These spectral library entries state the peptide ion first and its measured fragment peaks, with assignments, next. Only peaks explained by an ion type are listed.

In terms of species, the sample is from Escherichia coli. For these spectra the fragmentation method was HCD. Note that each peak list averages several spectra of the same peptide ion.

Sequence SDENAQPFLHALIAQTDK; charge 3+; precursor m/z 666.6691
[147.113, 49] y1+
[175.071, 64] a2+
[203.066, 100] b2+
[332.109, 33] b3+
[363.186, 35] y3+
[517.190, 32] b5+
[562.281, 72] y5+
[675.364, 32] y6+
[788.450, 40] y7+
[859.490, 55] y8+
[996.544, 55] y9+
[1353.746, 49] y12+
Conf.: very strong, 99%

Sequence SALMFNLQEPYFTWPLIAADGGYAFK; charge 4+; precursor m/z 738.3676
[211.146, 38] int PL
[233.130, 25] int PY-CO
[261.125, 28] int PY
[262.121, 15] int FN
[272.163, 56] b3+
[294.183, 21] y2+
[365.222, 24] y3+
[403.202, 14] b4+
[408.193, 16] int PYF
[509.241, 19] int PYFT
[642.329, 51] y6+
[664.313, 22] b6+
[757.357, 56] y7+
[777.397, 16] b7+
[828.394, 68] y8+
[899.432, 100] y9+
[905.459, 20] b8+
[1012.516, 49] y10+
[1034.498, 17] b9+
[1125.595, 14] y11+
[1222.655, 72] y12+
Conf.: very strong, 99%

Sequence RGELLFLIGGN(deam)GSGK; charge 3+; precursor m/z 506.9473
[120.081, 100] Imm-F
[129.102, 53] y1-H2O+
[130.086, 15] y1-NH3+
[143.118, 36] int IG-CO
[147.113, 28] y1+
[171.113, 14] int IG
[204.134, 24] y2+
[348.186, 18] y4+
[456.256, 8] b4+
[520.237, 13] y6+
[569.337, 28] b5+
[577.255, 73] y7+
[690.340, 21] y8+
[716.409, 67] b6+
[801.497, 25] a7+
[829.491, 46] b7+
Conf.: very strong, 99%